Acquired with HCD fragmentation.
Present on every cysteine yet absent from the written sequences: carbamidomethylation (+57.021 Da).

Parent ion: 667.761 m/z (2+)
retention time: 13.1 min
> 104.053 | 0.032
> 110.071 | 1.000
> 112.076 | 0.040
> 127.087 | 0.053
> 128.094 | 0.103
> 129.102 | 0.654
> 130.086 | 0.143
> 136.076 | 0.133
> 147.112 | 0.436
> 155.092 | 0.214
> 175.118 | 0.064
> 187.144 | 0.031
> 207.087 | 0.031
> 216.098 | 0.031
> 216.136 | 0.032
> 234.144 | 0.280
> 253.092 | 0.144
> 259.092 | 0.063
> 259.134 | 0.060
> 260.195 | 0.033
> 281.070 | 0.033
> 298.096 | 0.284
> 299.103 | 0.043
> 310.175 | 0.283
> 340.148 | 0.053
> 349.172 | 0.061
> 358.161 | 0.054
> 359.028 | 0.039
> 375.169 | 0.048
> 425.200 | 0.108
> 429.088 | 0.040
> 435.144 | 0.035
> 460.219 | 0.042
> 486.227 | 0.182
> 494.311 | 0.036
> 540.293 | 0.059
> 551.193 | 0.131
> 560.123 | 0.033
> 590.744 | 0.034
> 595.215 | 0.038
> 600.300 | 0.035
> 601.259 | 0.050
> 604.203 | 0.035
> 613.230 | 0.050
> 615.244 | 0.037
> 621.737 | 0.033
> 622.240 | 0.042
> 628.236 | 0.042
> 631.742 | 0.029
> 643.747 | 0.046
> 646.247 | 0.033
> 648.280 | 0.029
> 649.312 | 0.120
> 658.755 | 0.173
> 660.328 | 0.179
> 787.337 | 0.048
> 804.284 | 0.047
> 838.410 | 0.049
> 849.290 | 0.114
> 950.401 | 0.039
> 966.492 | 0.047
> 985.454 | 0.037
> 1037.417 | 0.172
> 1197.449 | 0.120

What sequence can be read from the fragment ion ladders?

The precursor's neutral mass is 1333.507 Da, given m/z 667.761 and charge 2+.

Reading the y ions from the C-terminus, with water plus a proton (19.018) as the start:
y1 147.112: +128.094 = K
y2 234.144: +87.032 = S
y3 349.172: +115.028 = D
y4 486.227: +137.055 = H
y5 601.259: +115.032 = D
y6 787.337: +186.078 = W
y7 950.401: +163.064 = Y
y8 1037.417: +87.016 = S
y9 1197.449: +160.032 = C(+57.02)
Last y ion to whole peptide (MH+): 137.07 = H

We read the b series from the N-terminus, starting from a proton (1.007):
b2 298.096: +297.089 = a gap that could be C(+57.02) + H
b(n) 849.290: +551.194 = an open gap

Matched peptide: HCSYWDHDSK. Calculated mass: 1333.515 Da.

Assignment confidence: 99%
Interpreted peaks:
110.071  immonium H
129.102  y1-H2O
130.086  y1-NH3
136.076  immonium Y
147.112  y1
216.136  y2-H2O
234.144  y2
253.092  internal-DH
298.096  b2
349.172  y3
486.227  y4
551.193  b8++
601.259  y5
658.755  precursor-H2O++
787.337  y6
849.290  b6
950.401  y7
1037.417  y8
1197.449  y9